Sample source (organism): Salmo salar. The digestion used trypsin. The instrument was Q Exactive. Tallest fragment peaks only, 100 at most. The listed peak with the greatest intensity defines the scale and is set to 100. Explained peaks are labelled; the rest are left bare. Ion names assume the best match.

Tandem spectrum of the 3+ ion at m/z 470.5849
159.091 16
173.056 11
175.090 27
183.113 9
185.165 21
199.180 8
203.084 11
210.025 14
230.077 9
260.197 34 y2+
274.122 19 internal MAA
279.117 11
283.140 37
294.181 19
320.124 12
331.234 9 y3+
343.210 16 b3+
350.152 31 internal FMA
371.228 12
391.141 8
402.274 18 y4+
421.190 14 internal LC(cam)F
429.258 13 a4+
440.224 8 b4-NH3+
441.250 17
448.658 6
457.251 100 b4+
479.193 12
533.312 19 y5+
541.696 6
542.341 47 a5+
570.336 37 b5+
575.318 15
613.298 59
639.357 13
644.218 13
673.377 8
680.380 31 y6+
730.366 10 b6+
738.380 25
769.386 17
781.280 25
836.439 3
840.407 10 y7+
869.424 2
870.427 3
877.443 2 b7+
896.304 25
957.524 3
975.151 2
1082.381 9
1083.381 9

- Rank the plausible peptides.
  RSVNLC(cam)FMAAIK
Assignment confidence: firm, 99%
Probably co-isolated: GDGVGDFFK (2+, m/z 471.22): 173.056 = b2+; 230.077 = b3+; 294.181 = y2+; 441.250 = y3+; 613.298 = y5+; 769.386 = y7+